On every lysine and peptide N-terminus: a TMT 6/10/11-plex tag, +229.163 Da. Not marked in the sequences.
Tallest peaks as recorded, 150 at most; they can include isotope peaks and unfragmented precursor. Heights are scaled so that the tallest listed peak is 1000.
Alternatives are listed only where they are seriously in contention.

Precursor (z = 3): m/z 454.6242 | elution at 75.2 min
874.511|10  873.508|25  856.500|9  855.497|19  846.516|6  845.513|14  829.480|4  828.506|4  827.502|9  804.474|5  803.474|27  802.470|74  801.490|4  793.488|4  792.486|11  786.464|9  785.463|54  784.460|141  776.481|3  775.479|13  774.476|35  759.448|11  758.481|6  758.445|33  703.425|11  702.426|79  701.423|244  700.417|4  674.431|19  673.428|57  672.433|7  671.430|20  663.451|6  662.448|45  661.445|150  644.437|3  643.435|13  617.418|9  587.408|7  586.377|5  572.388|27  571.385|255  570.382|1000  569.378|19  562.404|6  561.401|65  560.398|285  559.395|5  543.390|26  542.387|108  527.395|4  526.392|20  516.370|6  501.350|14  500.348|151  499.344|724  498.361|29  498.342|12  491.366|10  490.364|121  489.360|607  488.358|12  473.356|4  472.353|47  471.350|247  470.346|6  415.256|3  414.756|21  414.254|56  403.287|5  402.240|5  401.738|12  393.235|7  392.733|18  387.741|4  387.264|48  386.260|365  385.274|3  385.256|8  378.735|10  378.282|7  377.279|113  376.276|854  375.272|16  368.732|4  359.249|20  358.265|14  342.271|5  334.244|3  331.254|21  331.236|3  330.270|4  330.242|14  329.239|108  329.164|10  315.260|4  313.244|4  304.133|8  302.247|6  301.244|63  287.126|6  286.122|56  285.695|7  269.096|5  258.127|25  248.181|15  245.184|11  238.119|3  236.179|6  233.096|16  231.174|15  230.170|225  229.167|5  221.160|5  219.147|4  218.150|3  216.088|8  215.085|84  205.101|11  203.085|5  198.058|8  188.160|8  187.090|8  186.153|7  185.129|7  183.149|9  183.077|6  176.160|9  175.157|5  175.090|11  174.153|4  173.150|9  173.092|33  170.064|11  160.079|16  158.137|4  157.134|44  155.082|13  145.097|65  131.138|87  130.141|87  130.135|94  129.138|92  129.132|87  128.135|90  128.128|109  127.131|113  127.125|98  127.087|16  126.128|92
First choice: VGIAMTAIK (0.99)
Modified residues: only the fixed ones; Elemental formula: C56[13C]8H114N12[15N]2O15S; Theoretical neutral mass: 1360.8518 Da; Mass error: -0.7 ppm; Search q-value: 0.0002; Precursor neutral mass: 1360.851 Da
Peak annotations: 126.128 [tag reporter], 127.125 [tag reporter], 127.131 [tag reporter], 128.128 [tag reporter], 128.135 [tag reporter], 129.132 [tag reporter], 129.138 [tag reporter], 130.135 [tag reporter], 130.141 [tag reporter], 131.138 [tag reporter], 145.097 [int. TA-CO], 155.082 [int. TA-H2O], 157.134 [int. IA-CO], 158.137 [int. IA-CO isotope], 173.092 [int. TA], 175.090 [int. AM-CO], 185.129 [int. IA], 203.085 [int. AM], 205.101 [int. MT-CO], 215.085 [int. MT-H2O], 216.088 [int. MT-H2O isotope], 230.170 [tag ion], 231.174 [tag ion isotope], 233.096 [int. MT], 245.184 [y2++], 286.122 [int. AMT-H2O], 287.126 [int. AMT-H2O isotope], 301.244 [a1+], 302.247 [a1+ isotope], 304.133 [int. AMT], 329.239 [b1+], 330.242 [b1+ isotope], 358.265 [a2+], 359.249 [y1-NH3+], 376.276 [y1+], 377.279 [y1+ isotope], 378.282 [y1+ 2nd isotope], 386.260 [b2+], 387.264 [b2+ isotope], 387.741 [y5-H2O++], 471.350 [a3+], 472.353 [a3+ isotope], 473.356 [a3+ 2nd isotope], 489.360 [y2+], 490.364 [y2+ isotope], 491.366 [y2+ 2nd isotope], 499.344 [b3+], 500.348 [b3+ isotope], 501.350 [b3+ 2nd isotope], 542.387 [y3-H2O+], 543.390 [y3-H2O+ isotope], 560.398 [y3+], 561.401 [y3+ isotope], 562.404 [y3+ 2nd isotope], 570.382 [b4+], 571.385 [b4+ isotope], 572.388 [b4+ 2nd isotope], 643.435 [y4-H2O+], 644.437 [y4-H2O+ isotope], 661.445 [y4+], 662.448 [y4+ isotope], 663.451 [y4+ 2nd isotope], 673.428 [a5+], 674.431 [a5+ isotope], 701.423 [b5+], 702.426 [b5+ isotope], 703.425 [b5+ 2nd isotope], 774.476 [y5-H2O+], 775.479 [y5-H2O+ isotope], 776.481 [y5-H2O+ 2nd isotope], 784.460 [b6-H2O+], 785.463 [b6-H2O+ isotope], 786.464 [b6-H2O+ 2nd isotope], 792.486 [y5+], 793.488 [y5+ isotope], 802.470 [b6+], 803.474 [b6+ isotope], 804.474 [b6+ 2nd isotope], 845.513 [y6-H2O+], 846.516 [y6-H2O+ isotope], 855.497 [b7-H2O+], 856.500 [b7-H2O+ isotope], 873.508 [b7+], 874.511 [b7+ isotope]

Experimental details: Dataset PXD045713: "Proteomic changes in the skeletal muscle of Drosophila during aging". The sample is from Drosophila melanogaster. Sample conditions: run type: fraction series; strain: w1118; material: thorax (skeletal muscle), male; mixed conditions: age 1 week and 8 weeks; fraction: 15. The proteins had been digested by trypsin. Run on Orbitrap Fusion, fragmented with HCD.